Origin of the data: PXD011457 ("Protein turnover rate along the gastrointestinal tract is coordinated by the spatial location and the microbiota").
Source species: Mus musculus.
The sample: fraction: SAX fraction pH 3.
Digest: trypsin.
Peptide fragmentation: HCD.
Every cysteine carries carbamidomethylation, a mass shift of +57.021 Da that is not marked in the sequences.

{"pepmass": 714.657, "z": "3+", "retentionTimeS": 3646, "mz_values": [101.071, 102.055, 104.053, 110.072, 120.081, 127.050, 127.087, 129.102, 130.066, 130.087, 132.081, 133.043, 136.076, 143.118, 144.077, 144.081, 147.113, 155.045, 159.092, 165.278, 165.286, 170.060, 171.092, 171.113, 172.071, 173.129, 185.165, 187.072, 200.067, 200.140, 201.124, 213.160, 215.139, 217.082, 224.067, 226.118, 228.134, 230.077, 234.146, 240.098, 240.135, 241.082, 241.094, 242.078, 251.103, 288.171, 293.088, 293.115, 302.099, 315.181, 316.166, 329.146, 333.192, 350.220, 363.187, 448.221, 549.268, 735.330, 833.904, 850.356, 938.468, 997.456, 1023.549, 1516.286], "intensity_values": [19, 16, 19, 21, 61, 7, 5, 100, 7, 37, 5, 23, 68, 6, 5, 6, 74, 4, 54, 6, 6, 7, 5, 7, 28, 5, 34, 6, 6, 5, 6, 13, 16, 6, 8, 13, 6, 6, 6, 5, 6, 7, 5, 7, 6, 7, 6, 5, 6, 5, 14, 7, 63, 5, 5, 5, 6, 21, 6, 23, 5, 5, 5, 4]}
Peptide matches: {"NGSCFLRTDQLDGETDWK": 0.90}
Formula: C90H136N26O33S
Share of listed intensity explained: 61%
Cleavages seen: 7 of 17
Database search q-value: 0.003
Residues the ladder does not order: N1-G2, S3-L11, G13-E14
Peak labels:
  101.071 imm Q
  102.055 imm E
  120.081 imm F
  129.102 y1-18
  130.087 y1-17
  133.043 imm C(cam)
  144.077 a2
  147.113 y1
  155.045 b2-17
  159.092 imm W
  172.071 b2
  187.072 int. GE
  217.082 int. TD
  241.094 b3-18
  242.078 b3-17
  302.099 int. DGE
  315.181 y2-18
  316.166 y2-17
  333.192 y2
  448.221 y3
  549.268 y4
  735.330 y6
  850.356 y7